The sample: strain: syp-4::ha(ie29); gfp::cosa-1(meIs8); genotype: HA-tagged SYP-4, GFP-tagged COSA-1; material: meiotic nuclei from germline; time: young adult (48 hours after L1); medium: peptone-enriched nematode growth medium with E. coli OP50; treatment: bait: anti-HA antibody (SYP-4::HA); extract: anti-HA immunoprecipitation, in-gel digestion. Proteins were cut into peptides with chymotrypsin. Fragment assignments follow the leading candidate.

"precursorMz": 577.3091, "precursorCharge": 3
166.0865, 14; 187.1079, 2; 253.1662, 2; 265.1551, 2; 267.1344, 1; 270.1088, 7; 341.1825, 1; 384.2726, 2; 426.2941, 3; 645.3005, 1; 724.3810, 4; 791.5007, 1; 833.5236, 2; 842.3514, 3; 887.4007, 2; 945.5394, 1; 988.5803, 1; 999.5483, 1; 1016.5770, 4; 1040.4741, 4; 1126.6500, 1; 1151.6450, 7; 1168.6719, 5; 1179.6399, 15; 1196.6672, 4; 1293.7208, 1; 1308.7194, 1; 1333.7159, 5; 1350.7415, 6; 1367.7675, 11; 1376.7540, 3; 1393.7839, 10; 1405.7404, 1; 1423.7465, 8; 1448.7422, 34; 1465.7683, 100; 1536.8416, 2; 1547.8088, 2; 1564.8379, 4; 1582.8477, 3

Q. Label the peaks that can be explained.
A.
166.09 y1
265.16 y2
426.29 b3
833.52 b7
1196.67 b10
1293.72 b11
1350.74 b12
1465.77 b13
1564.84 b14
253.17 b2-NH3
945.54 b8-NH3
1016.58 b9-NH3
1179.64 b10-NH3
1333.72 b12-NH3
1448.74 b13-NH3
724.38 b13-H2O(2+)
1547.81 b14-NH3
1168.67 a10
1536.84 a14
270.11 int. PGD

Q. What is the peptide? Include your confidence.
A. LRRPPGREAYPGDVF
Estimated confidence: almost certain, 99%